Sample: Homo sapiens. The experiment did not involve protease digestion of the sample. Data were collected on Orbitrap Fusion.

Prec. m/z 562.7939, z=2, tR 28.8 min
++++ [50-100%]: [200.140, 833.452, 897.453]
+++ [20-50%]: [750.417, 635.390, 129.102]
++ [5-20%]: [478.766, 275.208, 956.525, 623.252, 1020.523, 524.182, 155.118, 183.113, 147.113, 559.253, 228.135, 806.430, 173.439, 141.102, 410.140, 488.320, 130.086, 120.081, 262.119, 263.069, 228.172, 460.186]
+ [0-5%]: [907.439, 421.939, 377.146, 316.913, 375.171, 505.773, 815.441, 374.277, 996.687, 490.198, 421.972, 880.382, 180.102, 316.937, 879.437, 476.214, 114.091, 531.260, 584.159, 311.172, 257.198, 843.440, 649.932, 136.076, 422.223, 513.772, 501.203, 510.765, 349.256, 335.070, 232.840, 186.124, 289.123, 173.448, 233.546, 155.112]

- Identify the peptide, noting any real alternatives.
  NIM[Oxidation]DFNVKK
Match confidence: 0.99

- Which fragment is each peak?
  y1: 147.11
y2: 275.21
y3: 374.28
y4: 488.32
y5: 635.39
y6: 750.42
y7: 897.45
y8++: 505.77
b2: 228.14
b3: 375.17
b4: 490.20
y1-H2O: 129.10
y1-NH3: 130.09
y2-H2O: 257.20
y7-CH4SO: 833.45
y7-H2O: 879.44
b3-CH4SO: 311.17
a2: 200.14
internal VK: 228.17
internal FN: 262.12
internal M[Oxidation]D: 263.07
internal DFN: 377.15
internal M[Oxidation]DF: 410.14
internal DFNV: 476.21
internal M[Oxidation]DFN: 524.18
immonium F: 120.08

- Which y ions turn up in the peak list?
  y1, y2, y3, y4, y5, y6, y7 and y8.

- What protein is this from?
  Endophilin-B1 (SH3GLB1, Q9Y371), residues 2 to 10.